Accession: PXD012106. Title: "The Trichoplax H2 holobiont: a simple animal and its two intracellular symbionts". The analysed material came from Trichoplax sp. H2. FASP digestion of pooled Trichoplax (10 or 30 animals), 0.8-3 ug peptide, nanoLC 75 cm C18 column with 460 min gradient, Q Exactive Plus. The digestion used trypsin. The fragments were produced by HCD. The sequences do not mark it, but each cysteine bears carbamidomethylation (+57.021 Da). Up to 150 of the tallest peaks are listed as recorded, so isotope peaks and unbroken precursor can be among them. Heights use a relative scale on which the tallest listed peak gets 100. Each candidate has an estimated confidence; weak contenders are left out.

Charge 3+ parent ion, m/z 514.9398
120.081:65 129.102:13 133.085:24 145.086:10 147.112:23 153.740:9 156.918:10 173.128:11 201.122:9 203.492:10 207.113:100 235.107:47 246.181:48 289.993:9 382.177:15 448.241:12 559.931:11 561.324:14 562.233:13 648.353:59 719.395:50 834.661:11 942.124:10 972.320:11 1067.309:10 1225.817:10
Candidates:
1. SFFSEIIASISDVK (99%)
Mods: none | Chemical formula: C71H111N15O23 | Monoisotopic mass: 1541.7977 Da | Precursor error: -0.1 ppm | Share of listed intensity explained: 76% | Backbone bonds with an ion: 8 of 13 | Protein match: Serine/threonine-protein phosphatase 2A 55 kDa regulatory subunit B (TRIADDRAFT_50614, B3S3G1) | Residues: 269-282 | Observed mass: 1541.798 Da
Peak identities: 120.081 imm(F), 129.102 y1-H2O, 147.112 y1, 173.128 int. SI-CO, 201.122 int. SI, 207.113 a2, 235.107 b2, 246.181 y2, 382.177 b3, 448.241 y4, 561.324 y5, 648.353 y6, 719.395 y7